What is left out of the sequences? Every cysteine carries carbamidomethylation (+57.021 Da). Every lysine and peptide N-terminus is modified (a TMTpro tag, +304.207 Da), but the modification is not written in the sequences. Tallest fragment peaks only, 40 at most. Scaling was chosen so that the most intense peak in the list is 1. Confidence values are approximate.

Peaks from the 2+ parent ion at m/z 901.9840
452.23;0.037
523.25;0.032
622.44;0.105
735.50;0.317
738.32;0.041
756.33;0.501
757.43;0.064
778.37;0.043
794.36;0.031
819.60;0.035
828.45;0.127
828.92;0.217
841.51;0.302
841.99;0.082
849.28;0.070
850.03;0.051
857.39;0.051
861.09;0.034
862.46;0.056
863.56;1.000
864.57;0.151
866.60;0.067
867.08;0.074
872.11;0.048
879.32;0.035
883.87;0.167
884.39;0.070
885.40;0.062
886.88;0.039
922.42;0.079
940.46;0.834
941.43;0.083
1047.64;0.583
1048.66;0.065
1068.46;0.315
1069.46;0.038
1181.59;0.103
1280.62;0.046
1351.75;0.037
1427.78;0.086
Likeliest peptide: FAVLQPSPPGEQTGA - 0.99
Modified residues: only the fixed ones; Chemical formula: C75[13C]7H128N18[15N]2O25; Calculated monoisotopic mass: 1801.9535 Da; Taxon: Streptomyces formicae; Neutral mass: 1801.953 Da
Identified fragments: 756.33 [y8] | 940.46 [y10 +PS] | 1068.46 [y11 +Q] | 1181.59 [y12 +L] | 1280.62 [y13 +V] | 1351.75 [y14 +A] | 452.23 [b1 +F] | 523.25 [b2 +A] | 622.44 [b3 +V] | 735.50 [b4 +L] | 863.56 [b5 +Q] | 1047.64 [b7 +PS] | 1427.78 [b11] | 738.32 [y8-18] | 922.42 [y10-18] | 757.43 [y8 iso1] | 864.57 [b5 iso1] | 941.43 [y10 iso1] | 1048.66 [b7 iso1] | 1069.46 [y11 iso1]

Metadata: Species of origin: Streptomyces formicae. Digestion protease: trypsin. The peptide ions were fragmented by CID; the mass spectrometer was Orbitrap Eclipse. Fragment tolerance: 0.5 m/z.